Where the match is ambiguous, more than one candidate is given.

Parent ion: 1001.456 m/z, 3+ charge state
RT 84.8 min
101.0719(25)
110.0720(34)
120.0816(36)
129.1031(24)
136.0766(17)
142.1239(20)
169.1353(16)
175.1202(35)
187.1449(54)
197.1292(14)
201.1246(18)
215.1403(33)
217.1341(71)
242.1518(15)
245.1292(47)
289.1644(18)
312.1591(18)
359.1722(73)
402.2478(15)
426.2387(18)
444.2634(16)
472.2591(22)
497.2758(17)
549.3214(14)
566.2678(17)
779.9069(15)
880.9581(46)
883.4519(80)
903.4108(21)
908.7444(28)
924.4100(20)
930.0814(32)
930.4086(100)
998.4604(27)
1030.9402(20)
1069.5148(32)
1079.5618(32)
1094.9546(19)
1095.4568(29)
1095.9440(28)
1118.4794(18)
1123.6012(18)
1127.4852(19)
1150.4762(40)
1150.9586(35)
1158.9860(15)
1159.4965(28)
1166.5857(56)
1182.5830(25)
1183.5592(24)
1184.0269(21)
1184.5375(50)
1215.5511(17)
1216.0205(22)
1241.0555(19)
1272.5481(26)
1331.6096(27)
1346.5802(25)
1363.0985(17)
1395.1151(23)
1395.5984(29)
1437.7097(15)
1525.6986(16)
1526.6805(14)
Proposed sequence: ITPFNLQEEM[+15.9949]EEGHFDADGNYFLNR
Estimated probability: 0.99
Other contenders: none in contention
Modified residues: oxidation on M10
Share of listed intensity explained: 49%
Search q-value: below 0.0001
Source protein: CD2 antigen cytoplasmic tail-binding protein 2 (CD2BP2, O95400)
Measured neutral mass: 3001.346 Da
Matched peaks: [(101.0719, "Imm-Q"), (110.0720, "Imm-H"), (120.0816, "Imm-F"), (136.0766, "Imm-Y"), (175.1202, "y1"), (187.1449, "a2"), (197.1292, "b2-H2O"), (215.1403, "b2"), (289.1644, "y2"), (359.1722, "PFN internal"), (402.2478, "y3"), (472.2591, "PFNL internal"), (549.3214, "y4"), (883.4519, "y7"), (930.0814, "y23³⁺"), (930.4086, "y23³⁺ iso1"), (1069.5148, "y9"), (1094.9546, "y18²⁺"), (1095.4568, "y18²⁺ iso1"), (1150.4762, "y19-NH3²⁺"), (1158.9860, "y19²⁺"), (1159.4965, "y19²⁺ iso1"), (1184.5375, "y10"), (1272.5481, "y21²⁺"), (1331.6096, "y11"), (1525.6986, "y13")]

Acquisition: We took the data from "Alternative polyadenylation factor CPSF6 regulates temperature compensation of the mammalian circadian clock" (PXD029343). Derived from Homo sapiens. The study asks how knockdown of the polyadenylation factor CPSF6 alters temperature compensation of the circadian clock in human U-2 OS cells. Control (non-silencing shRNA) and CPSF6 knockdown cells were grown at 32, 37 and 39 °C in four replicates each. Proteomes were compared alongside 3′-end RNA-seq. Recorded for this sample: strain: U-2 OS; material: cells. The protein sample was treated with trypsin for digestion. Data were collected with HCD fragmentation on Q Exactive HF.